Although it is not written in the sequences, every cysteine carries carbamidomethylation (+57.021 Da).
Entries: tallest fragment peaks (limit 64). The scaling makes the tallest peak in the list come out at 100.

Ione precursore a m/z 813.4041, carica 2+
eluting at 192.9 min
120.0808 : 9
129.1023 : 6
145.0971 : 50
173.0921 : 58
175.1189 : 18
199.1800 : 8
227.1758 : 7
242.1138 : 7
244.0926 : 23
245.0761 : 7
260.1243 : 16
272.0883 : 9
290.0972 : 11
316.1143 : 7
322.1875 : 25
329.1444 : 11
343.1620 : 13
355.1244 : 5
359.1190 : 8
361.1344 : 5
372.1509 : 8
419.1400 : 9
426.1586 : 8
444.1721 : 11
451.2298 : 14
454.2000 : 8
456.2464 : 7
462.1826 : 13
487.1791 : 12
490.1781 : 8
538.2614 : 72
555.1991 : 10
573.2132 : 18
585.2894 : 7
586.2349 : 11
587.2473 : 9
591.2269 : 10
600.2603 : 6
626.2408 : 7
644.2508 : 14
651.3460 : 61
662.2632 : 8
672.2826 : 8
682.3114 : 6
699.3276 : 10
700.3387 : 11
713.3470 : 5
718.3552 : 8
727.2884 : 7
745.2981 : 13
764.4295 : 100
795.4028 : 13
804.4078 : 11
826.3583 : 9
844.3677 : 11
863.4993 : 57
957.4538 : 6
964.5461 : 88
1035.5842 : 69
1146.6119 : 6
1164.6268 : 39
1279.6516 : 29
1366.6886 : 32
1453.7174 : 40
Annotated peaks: 764.4295 (y6); 964.5461 (y8); 538.2614 (y4); 1035.5842 (y9); 651.3460 (y5); 173.0921 (b2); 863.4993 (y7); 145.0971 (a2); 1453.7174 (y13); 1164.6268 (y10); 1366.6886 (y12); 1279.6516 (y11); 322.1875 (y2); 573.2132 (b6-H2O); 175.1189 (y1); 260.1243 (b3); 644.2508 (b7-H2O); 451.2298 (y3); 462.1826 (b5); 745.2981 (b8-H2O); 444.1721 (b5-H2O); 329.1444 (b4-H2O); 844.3677 (b9-H2O); 290.0972 (SSD internal); 591.2269 (b6); 120.0808 (Imm-F); 272.0883 (SSD-H2O internal); 419.1400 (SSDE internal); 718.3552 (y13-H2O²⁺); 199.1800 (LL-CO internal); 662.2632 (b7); 227.1758 (LL internal); 316.1143 (DEA internal); 242.1138 (b3-H2O); 245.0761 (DE internal); 1146.6119 (y10-H2O); 957.4538 (b10-H2O); 361.1344 (ASSD internal)
Likeliest peptide: TASSDEATVLLSEFR
How sure: 0.99
Alternative assignments: none in contention
Modifications: none | Monoisotopic mass: 1624.7944 Da | Precursor error: -0.5 ppm | Cleavages seen: 13 of 14 | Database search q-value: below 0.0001 | Order taken from the database: T1-A2

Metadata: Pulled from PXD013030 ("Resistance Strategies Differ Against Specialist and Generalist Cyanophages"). Conditions of this sample: organism: Synechococcus; treatment: cyanophage infection. The digest was prepared with trypsin. Which instrument and fragmentation? Q Exactive and HCD.